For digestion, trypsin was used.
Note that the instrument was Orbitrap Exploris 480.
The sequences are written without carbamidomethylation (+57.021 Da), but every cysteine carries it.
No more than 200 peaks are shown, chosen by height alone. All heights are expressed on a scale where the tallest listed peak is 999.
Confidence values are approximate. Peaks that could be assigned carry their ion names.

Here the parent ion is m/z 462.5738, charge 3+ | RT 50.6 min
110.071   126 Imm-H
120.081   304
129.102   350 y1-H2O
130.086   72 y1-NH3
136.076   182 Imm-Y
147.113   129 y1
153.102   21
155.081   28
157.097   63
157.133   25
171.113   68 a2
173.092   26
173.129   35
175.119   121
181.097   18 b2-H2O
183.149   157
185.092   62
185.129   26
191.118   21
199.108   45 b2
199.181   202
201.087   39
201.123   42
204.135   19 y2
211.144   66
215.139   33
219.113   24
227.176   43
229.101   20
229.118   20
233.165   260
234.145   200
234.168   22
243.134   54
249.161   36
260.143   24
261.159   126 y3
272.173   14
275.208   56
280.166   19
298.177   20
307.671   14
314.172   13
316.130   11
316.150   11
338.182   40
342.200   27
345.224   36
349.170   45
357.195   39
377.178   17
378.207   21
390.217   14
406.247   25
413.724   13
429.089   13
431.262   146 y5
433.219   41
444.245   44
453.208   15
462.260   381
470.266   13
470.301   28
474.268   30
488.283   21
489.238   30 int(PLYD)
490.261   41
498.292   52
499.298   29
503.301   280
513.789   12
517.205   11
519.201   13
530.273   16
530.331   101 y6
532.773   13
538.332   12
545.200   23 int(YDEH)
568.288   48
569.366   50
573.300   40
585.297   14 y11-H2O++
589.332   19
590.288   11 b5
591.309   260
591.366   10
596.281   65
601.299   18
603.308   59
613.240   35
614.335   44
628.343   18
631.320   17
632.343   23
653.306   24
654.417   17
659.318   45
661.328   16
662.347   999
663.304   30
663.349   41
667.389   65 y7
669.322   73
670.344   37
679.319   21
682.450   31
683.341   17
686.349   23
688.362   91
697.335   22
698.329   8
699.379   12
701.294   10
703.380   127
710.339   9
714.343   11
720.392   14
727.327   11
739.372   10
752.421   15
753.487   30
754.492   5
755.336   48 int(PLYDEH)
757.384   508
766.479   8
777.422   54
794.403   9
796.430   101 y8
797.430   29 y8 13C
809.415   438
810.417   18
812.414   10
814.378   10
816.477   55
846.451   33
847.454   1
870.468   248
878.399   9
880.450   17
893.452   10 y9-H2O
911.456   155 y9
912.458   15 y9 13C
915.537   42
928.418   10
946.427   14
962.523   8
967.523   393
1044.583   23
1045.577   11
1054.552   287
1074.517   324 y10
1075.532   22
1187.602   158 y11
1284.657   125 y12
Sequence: TPLYDEHVGLGGK (very strong, 99%)
Calculated monoisotopic mass: 1384.6987 Da
Error: +0.6 ppm
Intensity explained: 23%
Backbone bonds with an ion: 11 of 12
Order not fixed by the main ion series: G9-L10